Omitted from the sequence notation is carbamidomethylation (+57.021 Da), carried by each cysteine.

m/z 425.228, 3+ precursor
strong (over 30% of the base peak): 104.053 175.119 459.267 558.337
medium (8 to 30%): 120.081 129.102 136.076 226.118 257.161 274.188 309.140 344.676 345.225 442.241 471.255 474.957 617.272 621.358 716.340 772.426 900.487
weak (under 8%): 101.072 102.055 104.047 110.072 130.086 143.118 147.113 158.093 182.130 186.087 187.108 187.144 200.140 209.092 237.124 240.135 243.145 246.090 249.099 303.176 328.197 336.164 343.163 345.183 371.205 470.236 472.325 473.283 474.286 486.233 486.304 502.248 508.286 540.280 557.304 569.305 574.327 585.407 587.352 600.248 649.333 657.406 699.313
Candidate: MNKQDVVNAVR
Match confidence: 99%
Formula: C52H92N18O17S | Calculated mass: 1272.6609 Da | Source protein: Collagen alpha-3(VI) chain (COL6A3, P12111) | Observed mass: 1272.662 Da | Order taken from the database: M1-N2
Peak assignments: 101.072 (immonium Q), 104.053 (immonium M), 158.093 (y1-NH3), 175.119 (y1), 186.087 (int NA), 243.145 (int NK), 246.090 (b2), 257.161 (y2-NH3), 274.188 (y2), 309.140 (b5^2), 328.197 (y3-NH3), 343.163 (int QDV), 345.225 (y3), 371.205 (int NKQ), 442.241 (y4-NH3), 459.267 (y4), 471.255 (int KQDV), 486.233 (int NKQD), 502.248 (b4), 558.337 (y5), 600.248 (b5-NH3), 617.272 (b5), 657.406 (y6), 699.313 (b6-NH3), 716.340 (b6), 772.426 (y7), 900.487 (y8)

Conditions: This sample is of Homo sapiens origin. Sample conditions: material: lung tissue; clinical group: lung adenocarcinoma tumor; method: nanoLC-MS/MS, Q Exactive Plus, data-dependent, label-free. Fragmentation | HCD.